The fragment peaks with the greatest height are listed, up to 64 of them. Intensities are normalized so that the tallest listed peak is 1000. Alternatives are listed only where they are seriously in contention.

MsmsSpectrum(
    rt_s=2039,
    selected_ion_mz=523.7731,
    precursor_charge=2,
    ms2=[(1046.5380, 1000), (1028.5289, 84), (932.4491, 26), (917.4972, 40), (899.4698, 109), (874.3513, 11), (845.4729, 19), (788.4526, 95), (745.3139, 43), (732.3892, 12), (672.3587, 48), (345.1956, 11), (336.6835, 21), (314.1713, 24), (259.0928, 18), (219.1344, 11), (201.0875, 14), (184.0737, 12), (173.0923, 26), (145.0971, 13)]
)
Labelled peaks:
y6++ 345.20
y7 788.45
y8 917.50
b2 259.09
y6-NH3 672.36
y6-NH3++ 336.68
y8-H2O 899.47
parent 1046.54
Peptide call: EEVPGRRGF
Probability correct: 90%
Formula: C45H71N15O14; Calculated monoisotopic mass: 1045.5305 Da; Error: +1.1 ppm; Share of listed intensity explained: 82%; Residues the ladder does not order: P4-F9

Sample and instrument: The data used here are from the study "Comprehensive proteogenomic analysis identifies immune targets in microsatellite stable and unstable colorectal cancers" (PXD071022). The sample material stems from Homo sapiens. Conditions of this sample: material: primary tumor tissue (sigmoid colon); clinical group: colon adenocarcinoma; extract: HLA class I peptides (W6/32 immunoprecipitation). The peptides under study were measured in the absence of a protease digestion step. These spectra were measured on Orbitrap Ascend.